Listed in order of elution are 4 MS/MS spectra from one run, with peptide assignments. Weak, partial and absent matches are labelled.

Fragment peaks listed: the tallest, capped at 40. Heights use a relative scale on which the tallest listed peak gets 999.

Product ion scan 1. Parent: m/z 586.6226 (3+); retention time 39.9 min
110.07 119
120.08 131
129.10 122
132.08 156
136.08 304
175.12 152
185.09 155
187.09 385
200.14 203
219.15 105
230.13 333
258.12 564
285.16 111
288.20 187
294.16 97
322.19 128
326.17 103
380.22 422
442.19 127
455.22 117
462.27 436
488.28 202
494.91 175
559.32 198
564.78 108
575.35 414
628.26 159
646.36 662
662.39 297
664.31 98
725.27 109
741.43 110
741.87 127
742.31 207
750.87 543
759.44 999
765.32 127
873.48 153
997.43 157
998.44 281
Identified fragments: 175.12 y1+ | 288.20 y2+ | 462.27 y4+ | 575.35 y5+ | 662.39 y6+ | 759.44 y7+ | 380.22 y7++ | 873.48 y8+ | 750.87 y14++ | 258.12 b2+ | 741.43 y7-H2O+ | 741.87 y14-H2O++ | 230.13 a2+ | 185.09 int. PS | 628.26 int. PSQ[+0.9840]EGQ
Likeliest peptide: AWPSQ[+0.9840]EGQNPSLSSIR 55%; alternatively AWPSQEGQ[+0.9840]NPSLSSIR 40%
The site of the modification is ambiguous.

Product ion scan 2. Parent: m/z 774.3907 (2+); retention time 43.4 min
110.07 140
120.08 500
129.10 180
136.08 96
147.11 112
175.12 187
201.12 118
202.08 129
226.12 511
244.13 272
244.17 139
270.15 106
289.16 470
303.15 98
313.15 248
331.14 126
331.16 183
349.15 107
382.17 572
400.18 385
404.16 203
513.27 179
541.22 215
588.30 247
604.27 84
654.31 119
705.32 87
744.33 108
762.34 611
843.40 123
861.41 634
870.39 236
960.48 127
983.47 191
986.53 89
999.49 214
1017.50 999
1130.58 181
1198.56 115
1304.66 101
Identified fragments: 175.12 y1+ | 289.16 y2+ | 604.27 y5+ | 705.32 y6+ | 762.34 y7+ | 861.41 y8+ | 960.48 y9+ | 1017.50 y10+ | 1130.58 y11+ | 1304.66 y13+ | 244.13 b2+ | 331.16 b3+ | 588.30 b6+ | 744.33 y7-H2O+ | 843.40 y8-H2O+ | 999.49 y10-H2O+ | 226.12 b2-H2O+ | 313.15 b3-H2O+ | 400.18 b4-H2O+ | 513.27 b5-H2O+ | 201.12 int. IS
Likeliest peptide: [+43.0058]-SISSIGVVGTAEDNR 99%
Theoretical neutral mass: 1546.7587 Da; Error: +5.3 ppm; Bond coverage: 11 of 14

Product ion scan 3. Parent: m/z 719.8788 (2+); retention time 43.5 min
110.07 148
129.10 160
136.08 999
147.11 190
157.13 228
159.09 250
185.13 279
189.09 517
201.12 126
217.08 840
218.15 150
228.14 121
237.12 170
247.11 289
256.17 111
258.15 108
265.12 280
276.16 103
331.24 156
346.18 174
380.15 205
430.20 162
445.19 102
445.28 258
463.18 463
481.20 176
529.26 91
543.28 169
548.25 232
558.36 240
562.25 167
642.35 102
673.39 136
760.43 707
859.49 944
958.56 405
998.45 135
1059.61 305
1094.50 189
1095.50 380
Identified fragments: 147.11 y1+ | 218.15 y2+ | 331.24 y3+ | 445.28 y4+ | 558.36 y5+ | 673.39 y6+ | 760.43 y7+ | 859.49 y8+ | 958.56 y9+ | 1059.61 y10+ | 217.08 b2+ | 380.15 b3+ | 481.20 b4+ | 129.10 y1-H2O+ | 201.12 y2-NH3+ | 463.18 b4-H2O+ | 562.25 b5-H2O+ | 189.09 a2+ | 157.13 int. LA-CO | 185.13 int. LA | 228.14 int. IN | 237.12 int. YT-CO | 247.11 int. YT-H2O | 265.12 int. YT | 430.20 int. SDIN | 136.08 immonium Y
Likeliest peptide: SQ[+0.9840]YTVVSDINLAK 99%
Theoretical neutral mass: 1437.7351 Da; Error: +5.5 ppm; Bond coverage: 11 of 12

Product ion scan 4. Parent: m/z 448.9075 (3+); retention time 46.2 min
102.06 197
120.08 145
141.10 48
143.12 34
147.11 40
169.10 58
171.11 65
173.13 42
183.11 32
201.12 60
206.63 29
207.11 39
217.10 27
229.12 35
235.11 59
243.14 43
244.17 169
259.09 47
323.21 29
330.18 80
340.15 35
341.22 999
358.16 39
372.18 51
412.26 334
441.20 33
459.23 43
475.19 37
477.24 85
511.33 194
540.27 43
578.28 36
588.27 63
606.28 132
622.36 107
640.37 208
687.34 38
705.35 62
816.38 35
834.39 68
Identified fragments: 147.11 y1+ | 244.17 y2+ | 341.22 y3+ | 171.11 y3++ | 412.26 y4+ | 206.63 y4++ | 511.33 y5+ | 640.37 y6+ | 235.11 b2+ | 477.24 b4+ | 606.28 b5+ | 705.35 b6+ | 834.39 b7+ | 323.21 y3-H2O+ | 622.36 y6-H2O+ | 217.10 b2-H2O+ | 330.18 b3-H2O+ | 459.23 b4-H2O+ | 588.27 b5-H2O+ | 687.34 b6-H2O+ | 816.38 b7-H2O+ | 207.11 a2+ | 578.28 a5+ | 141.10 int. AP-CO | 169.10 int. AP | 173.13 int. SI-CO | 183.11 int. SI-H2O | 201.12 int. SI | 229.12 int. EV | 243.14 int. IE | 259.09 int. EE | 340.15 int. EEV-H2O | 358.16 int. EEV | 372.18 int. IEE | 102.06 immonium E | 120.08 immonium F
Likeliest peptide: FSIEEVEVAPPK 99%
Theoretical neutral mass: 1343.6973 Da; Error: +2.5 ppm; Bond coverage: 9 of 11

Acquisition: The sample material stems from Homo sapiens. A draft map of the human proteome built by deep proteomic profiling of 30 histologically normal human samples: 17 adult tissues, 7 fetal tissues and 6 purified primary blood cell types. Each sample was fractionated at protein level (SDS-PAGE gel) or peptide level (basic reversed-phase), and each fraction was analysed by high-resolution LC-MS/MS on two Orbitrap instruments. Sample details: clinical group: histologically normal; time: adult; material: liver; extract: basic reversed-phase peptide fractionation; method: basic reversed-phase fractionation, LTQ Orbitrap Velos; fraction: 02. Precursor fragmentation: HCD.